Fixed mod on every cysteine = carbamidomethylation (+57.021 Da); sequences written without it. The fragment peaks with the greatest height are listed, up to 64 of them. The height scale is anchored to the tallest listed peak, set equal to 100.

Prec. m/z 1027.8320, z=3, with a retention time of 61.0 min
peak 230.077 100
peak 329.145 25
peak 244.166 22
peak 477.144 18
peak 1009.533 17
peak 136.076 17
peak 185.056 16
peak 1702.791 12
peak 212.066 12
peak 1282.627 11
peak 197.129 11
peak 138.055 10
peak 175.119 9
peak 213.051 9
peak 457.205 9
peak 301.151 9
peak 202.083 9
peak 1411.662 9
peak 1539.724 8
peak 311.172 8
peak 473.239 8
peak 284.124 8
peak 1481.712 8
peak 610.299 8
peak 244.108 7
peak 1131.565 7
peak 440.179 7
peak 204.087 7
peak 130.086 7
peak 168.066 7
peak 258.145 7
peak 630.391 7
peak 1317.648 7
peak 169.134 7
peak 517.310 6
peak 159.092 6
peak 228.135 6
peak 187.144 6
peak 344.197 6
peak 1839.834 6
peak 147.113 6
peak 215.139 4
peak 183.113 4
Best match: DNVAGVTLPVFEHYQEGTDSYELTGLAR, 90%
Mods: none
Elemental formula: C136H205N35O47
Monoisotopic mass: 3080.4727 Da
Error: +0.5 ppm
Bond coverage: 12 of 27
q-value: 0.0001
Protein: V-type proton ATPase subunit D (ATP6V1D, F6SBI2)
Location: 99-126
Neutral mass: 3080.474 Da
Order not fixed by the main ion series: D1-N2, A4-G5, V6-E12, G17-D19, S20-E22, T24-A27
Peaks accounted for: Y immonium at 136.076 | PV-CO internal at 169.134 | y1 at 175.119 | TL-CO internal at 187.144 | PV internal at 197.129 | a2 at 202.083 | b2-H2O at 212.066 | b2-NH3 at 213.051 | TL internal at 215.139 | VAG internal at 228.135 | b2 at 230.077 | GVT internal at 258.145 | a3 at 301.151 | b3 at 329.145 | PVF internal at 344.197 | b5-NH3 at 440.179 | b5 at 457.205 | PVFE internal at 473.239 | y5 at 517.310 | PVFEH internal at 610.299 | y6 at 630.391 | y9 at 1009.533 | y12 at 1282.627 | y13 at 1411.662 | y14 at 1539.724 | y15 at 1702.791 | y16 at 1839.834

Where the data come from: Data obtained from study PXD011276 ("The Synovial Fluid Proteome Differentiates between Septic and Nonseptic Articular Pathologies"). The sample was taken from Equus caballus. The sample: material: synovial fluid; health: healthy; collection: post mortem, abattoir; extract: ProteoMiner low-abundance protein enrichment, on-bead tryptic digest. Proteins were digested with trypsin. What were the spectra measured on? Q Exactive.